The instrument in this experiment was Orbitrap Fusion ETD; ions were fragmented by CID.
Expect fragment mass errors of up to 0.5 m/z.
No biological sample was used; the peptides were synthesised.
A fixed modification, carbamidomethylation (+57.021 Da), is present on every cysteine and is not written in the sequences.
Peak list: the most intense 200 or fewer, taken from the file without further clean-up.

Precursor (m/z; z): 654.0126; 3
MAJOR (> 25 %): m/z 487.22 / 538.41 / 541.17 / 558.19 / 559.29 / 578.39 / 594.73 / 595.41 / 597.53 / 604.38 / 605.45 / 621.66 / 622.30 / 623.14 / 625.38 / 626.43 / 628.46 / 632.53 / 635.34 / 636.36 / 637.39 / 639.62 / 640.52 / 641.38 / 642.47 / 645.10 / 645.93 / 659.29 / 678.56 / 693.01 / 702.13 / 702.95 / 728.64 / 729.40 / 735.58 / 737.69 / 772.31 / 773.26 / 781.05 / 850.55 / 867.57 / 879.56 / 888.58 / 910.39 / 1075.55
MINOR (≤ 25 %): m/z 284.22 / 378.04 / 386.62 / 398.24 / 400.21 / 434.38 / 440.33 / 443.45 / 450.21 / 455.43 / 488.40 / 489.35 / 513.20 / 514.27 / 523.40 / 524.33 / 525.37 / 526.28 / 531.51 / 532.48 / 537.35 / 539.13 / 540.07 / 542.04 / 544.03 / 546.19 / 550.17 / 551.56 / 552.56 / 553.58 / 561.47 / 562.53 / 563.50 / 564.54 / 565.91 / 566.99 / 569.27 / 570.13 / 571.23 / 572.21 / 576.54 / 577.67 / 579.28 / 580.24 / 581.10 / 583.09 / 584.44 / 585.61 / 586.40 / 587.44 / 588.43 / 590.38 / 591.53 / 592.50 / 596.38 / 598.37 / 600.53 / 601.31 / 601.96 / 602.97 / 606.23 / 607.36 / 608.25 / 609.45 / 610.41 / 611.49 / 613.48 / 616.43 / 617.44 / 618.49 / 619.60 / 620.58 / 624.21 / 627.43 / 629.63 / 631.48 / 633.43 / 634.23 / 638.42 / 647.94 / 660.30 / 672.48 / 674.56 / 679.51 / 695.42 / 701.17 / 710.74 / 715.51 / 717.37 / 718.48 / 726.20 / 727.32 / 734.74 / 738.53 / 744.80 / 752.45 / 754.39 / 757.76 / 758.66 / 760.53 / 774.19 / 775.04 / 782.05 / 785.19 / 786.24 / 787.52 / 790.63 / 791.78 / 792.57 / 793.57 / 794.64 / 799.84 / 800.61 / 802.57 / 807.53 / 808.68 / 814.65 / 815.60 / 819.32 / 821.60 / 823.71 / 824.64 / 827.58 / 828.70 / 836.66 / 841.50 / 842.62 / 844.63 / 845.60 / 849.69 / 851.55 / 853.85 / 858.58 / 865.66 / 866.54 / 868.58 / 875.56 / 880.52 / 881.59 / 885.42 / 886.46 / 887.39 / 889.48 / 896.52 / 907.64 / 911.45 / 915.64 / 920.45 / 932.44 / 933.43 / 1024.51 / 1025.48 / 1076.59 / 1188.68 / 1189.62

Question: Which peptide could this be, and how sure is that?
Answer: ALAFHPIEPVLITASEDH
Confidence in the match: 99%

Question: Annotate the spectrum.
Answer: 400.21: y3; 487.22: y4; 558.19: y5; 659.29: y6; 772.31: y7; 885.42: y8; 888.58: y16(2+); 1075.55: b10; 538.41: b10(2+); 1188.68: b11; 594.73: b11(2+); 702.13: b13(2+); 781.05: b15(2+); 879.56: b8 or y16-18(2+); 488.40: y4 13C; 559.29: y5 13C; 773.26: y7 13C; 886.46: y8 13C; 1076.59: b10 13C; 1189.62: b11 13C

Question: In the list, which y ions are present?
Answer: y3, y4, y5, y6, y7, y8 and y16.